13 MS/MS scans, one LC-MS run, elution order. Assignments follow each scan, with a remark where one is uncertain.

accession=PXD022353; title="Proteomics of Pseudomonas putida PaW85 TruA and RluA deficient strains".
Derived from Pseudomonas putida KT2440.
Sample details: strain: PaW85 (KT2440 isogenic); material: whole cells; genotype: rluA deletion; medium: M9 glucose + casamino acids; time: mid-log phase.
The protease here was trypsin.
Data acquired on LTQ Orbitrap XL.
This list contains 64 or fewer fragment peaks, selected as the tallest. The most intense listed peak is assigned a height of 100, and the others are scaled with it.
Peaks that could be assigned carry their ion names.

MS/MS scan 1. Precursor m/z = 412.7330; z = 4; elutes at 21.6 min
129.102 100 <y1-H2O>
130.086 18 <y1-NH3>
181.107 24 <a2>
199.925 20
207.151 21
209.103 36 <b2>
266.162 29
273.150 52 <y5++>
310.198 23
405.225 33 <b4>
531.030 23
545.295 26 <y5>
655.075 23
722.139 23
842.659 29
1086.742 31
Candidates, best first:
* HAPVHKPAHKPAETK, 0.60
* other, 0.40

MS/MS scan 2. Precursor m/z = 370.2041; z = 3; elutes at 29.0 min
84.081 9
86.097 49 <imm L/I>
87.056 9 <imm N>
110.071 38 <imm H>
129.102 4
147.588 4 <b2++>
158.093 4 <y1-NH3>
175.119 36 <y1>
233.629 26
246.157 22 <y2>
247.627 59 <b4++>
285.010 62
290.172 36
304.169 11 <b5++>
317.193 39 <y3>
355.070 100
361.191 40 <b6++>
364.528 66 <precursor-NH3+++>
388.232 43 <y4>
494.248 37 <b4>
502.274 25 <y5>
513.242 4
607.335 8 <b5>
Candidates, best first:
* HRAELNAAAR, 0.99

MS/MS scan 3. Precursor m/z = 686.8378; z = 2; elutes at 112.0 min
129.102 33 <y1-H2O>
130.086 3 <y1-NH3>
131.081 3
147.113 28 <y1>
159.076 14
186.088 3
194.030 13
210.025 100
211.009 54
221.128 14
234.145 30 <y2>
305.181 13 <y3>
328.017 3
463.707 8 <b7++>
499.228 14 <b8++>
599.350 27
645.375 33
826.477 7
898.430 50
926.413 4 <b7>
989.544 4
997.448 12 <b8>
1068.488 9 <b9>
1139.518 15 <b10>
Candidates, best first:
* [-17.0265]-QFRGYYQAAASK, 0.90

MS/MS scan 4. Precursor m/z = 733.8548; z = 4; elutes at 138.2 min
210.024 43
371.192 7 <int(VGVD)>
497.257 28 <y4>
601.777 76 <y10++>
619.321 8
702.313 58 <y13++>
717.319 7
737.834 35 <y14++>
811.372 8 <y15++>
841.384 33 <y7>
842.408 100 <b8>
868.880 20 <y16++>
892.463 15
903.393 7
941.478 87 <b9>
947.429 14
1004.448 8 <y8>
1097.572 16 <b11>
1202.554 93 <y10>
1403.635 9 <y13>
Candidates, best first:
* LHVYSNAGVVGVDFAGGSPTYTQDGHQR, 0.90

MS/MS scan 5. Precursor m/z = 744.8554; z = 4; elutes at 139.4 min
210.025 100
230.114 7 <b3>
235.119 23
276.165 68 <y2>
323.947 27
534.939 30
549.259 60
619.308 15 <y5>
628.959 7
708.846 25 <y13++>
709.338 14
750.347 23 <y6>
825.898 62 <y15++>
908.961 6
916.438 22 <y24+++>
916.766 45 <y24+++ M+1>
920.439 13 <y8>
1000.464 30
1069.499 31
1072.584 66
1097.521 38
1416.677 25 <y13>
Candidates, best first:
* SAAPPYSPHRFDPHPGDNLGLMVEDTR, 0.90

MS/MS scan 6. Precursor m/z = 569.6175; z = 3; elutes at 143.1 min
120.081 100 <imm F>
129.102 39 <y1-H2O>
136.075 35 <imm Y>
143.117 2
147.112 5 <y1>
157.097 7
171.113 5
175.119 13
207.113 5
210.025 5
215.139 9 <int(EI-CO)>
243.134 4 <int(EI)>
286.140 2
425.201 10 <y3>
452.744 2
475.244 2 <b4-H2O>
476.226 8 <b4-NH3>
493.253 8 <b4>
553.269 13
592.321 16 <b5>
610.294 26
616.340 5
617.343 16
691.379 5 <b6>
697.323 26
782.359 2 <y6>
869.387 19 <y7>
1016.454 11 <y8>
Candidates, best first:
* QHNLVVFSDEIYDK, 0.99

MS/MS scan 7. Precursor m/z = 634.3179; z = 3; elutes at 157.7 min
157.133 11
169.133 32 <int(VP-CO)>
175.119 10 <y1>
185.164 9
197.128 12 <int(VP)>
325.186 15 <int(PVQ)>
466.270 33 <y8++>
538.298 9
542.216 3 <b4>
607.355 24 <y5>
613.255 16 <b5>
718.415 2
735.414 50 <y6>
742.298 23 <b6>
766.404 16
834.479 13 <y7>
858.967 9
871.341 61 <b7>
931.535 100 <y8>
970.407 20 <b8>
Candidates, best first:
* HLC[+57.0215]MAEEVPVQSFVVR, 0.99

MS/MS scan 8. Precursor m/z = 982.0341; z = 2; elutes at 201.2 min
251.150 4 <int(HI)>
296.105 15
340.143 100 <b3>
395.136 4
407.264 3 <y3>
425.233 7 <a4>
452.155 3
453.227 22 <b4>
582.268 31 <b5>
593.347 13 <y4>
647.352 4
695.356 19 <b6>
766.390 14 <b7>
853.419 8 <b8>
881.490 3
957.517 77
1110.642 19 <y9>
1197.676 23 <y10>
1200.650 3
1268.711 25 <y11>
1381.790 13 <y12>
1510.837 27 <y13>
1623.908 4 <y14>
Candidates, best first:
* MAHIELASPVAHIWFLK, 0.99

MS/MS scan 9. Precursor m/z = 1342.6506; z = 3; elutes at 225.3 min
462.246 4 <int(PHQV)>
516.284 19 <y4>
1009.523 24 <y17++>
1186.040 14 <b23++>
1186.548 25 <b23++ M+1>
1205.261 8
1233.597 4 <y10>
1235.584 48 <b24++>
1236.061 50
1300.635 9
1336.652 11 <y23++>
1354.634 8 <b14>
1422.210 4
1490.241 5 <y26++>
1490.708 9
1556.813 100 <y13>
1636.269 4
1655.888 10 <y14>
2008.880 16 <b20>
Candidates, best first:
* GAGLDGDAVQYHAVSYEGFAPHQVPLIVEC[+57.0215]LTDNINR, 0.60
* other, 0.40

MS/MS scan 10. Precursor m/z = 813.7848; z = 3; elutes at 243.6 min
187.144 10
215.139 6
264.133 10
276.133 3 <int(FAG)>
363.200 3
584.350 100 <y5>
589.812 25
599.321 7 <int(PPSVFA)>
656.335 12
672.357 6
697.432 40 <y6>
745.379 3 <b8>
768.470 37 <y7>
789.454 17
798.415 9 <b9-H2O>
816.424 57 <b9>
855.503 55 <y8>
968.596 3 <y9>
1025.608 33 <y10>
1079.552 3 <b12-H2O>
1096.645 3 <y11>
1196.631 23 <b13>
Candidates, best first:
* APIFSATGAPPSVFAGLSALPAQLR, 0.90

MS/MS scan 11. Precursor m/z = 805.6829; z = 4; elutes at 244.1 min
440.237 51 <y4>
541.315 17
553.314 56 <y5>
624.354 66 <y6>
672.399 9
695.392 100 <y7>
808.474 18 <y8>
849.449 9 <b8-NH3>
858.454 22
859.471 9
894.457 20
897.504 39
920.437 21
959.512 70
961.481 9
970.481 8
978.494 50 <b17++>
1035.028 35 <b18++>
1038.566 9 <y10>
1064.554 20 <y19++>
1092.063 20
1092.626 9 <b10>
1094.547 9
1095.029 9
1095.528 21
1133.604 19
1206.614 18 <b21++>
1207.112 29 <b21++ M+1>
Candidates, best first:
* LSQSSLLHLLPEHDQEQLLTELAALAHGR, 0.90

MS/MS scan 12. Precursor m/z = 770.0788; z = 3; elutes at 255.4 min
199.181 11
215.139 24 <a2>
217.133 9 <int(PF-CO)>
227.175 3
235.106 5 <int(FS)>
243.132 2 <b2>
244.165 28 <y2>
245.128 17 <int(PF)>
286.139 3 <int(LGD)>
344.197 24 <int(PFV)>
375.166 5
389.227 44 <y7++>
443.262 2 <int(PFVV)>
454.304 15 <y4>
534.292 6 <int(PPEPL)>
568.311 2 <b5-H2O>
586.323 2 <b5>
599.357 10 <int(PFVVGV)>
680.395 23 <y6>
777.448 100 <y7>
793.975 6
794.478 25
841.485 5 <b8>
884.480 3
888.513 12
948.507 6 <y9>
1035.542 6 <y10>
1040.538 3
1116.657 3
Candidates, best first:
* ELPFVVGVLGDFSGNPPEPLPK, 0.90

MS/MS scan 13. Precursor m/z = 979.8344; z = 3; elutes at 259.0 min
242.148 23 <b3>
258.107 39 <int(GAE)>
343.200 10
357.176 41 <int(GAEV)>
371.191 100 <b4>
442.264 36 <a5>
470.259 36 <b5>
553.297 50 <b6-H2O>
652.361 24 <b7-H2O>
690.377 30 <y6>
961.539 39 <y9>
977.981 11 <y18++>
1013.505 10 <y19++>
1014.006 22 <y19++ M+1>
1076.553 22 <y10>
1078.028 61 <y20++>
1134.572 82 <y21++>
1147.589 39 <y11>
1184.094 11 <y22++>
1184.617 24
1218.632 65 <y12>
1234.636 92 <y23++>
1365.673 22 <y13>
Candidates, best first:
* LGAEVTVLEALDTFLM[+15.9949]AADTAVSKEAQK, 0.90